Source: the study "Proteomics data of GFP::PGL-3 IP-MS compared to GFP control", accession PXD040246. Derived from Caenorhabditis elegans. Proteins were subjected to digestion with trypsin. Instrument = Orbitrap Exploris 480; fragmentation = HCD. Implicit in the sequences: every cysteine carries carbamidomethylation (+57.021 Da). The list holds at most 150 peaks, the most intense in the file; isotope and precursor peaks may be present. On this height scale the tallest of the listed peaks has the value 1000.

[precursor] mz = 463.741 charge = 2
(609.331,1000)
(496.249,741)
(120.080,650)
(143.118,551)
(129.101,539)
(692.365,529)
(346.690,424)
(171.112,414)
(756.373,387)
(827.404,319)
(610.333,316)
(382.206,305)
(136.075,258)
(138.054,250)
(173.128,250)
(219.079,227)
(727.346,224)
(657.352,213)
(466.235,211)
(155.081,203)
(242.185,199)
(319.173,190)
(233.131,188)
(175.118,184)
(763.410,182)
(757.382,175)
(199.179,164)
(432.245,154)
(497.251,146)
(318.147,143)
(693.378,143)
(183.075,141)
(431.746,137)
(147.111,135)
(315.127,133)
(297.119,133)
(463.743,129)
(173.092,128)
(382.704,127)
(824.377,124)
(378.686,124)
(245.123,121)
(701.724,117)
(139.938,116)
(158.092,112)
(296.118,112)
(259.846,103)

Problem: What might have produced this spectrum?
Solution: VAM[Oxidation]LSFSR - 99%

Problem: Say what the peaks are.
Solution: 120.08 (immonium F) | 143.12 (a2) | 158.09 (y1-NH3) | 171.11 (b2) | 175.12 (y1) | 219.08 (internal AM[Oxidation]) | 245.12 (y2-NH3) | 318.15 (b3) | 346.69 (y6-CH4SO++) | 378.69 (y6++) | 496.25 (y4) | 497.25 (y4 M+1) | 609.33 (y5) | 610.33 (y5 M+1) | 692.37 (y6-CH4SO) | 756.37 (y6) | 757.38 (y6 M+1) | 763.41 (y7-CH4SO) | 827.40 (y7)

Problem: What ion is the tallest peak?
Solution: You are looking at y5 at m/z 609.331, which corresponds to the last 5 residues (LSFSR), charge 1+.

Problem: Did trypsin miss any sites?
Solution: None.